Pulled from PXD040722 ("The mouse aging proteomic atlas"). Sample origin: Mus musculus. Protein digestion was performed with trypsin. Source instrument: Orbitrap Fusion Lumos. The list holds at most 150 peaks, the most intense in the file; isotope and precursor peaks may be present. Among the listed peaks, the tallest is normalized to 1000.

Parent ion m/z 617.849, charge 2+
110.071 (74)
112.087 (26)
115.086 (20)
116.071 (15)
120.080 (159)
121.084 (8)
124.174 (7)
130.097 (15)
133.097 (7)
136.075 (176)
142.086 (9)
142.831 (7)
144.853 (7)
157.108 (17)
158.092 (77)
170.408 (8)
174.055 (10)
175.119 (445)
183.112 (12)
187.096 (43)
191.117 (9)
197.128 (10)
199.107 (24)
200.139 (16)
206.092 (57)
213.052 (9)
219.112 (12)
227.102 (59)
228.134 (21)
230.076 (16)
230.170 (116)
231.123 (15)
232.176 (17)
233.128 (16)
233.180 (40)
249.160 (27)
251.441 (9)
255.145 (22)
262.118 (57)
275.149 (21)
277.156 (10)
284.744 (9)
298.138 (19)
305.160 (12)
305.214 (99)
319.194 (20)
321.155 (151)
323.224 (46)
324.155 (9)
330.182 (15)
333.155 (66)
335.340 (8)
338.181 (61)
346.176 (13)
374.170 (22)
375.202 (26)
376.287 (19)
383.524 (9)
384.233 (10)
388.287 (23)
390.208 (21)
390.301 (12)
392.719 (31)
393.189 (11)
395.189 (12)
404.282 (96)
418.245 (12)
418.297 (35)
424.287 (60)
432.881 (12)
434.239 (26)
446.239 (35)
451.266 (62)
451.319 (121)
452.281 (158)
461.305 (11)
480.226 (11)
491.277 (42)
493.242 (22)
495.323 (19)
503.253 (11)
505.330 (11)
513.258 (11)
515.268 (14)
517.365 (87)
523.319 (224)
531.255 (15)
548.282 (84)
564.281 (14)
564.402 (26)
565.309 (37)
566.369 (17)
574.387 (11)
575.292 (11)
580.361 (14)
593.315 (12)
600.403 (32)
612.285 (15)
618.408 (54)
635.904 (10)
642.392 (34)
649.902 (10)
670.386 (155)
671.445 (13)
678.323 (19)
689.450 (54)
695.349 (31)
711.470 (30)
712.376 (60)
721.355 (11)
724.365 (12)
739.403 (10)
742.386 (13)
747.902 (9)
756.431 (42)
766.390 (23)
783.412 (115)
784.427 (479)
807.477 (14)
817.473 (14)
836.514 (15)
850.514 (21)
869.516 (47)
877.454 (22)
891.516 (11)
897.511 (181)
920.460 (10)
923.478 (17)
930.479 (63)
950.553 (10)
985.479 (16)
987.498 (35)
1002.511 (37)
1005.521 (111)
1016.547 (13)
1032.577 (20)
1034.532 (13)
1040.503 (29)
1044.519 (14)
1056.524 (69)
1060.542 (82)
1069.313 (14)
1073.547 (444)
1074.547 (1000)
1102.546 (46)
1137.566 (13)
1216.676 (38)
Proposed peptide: (+304.21)-FAFNLYR [99%]
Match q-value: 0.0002
Protein: Heparin cofactor 2 (Serpind1, P49182)
Location: 112-118
Species: Mus musculus
Neutral mass: 1233.683 Da
Annotation: 112.087 [R-NH3 immonium]; 120.080 [F immonium]; 121.084 [F immonium isotope]; 136.075 [Y immonium]; 157.108 [y1-H2O]; 158.092 [y1-NH3]; 175.119 [y1]; 191.117 [AF-CO internal]; 200.139 [NL-CO internal]; 219.112 [AF internal]; 228.134 [NL internal]; 249.160 [LY-CO internal]; 262.118 [FN internal]; 277.156 [LY internal]; 305.214 [intact tag]; 321.155 [y2-NH3]; 333.155 [AFN internal]; 338.181 [y2]; 375.202 [FNL internal]; 424.287 [a1]; 434.239 [y3-NH3]; 446.239 [AFNL internal]; 451.266 [y3]; 452.281 [b1]; 495.323 [a2]; 523.319 [b2]; 548.282 [y4-NH3]; 565.309 [y4]; 642.392 [a3]; 670.386 [b3]; 695.349 [y5-NH3]; 712.376 [y5]; 756.431 [a4]; 766.390 [y6-NH3]; 783.412 [y6]; 784.427 [b4]; 869.516 [a5]; 897.511 [b5]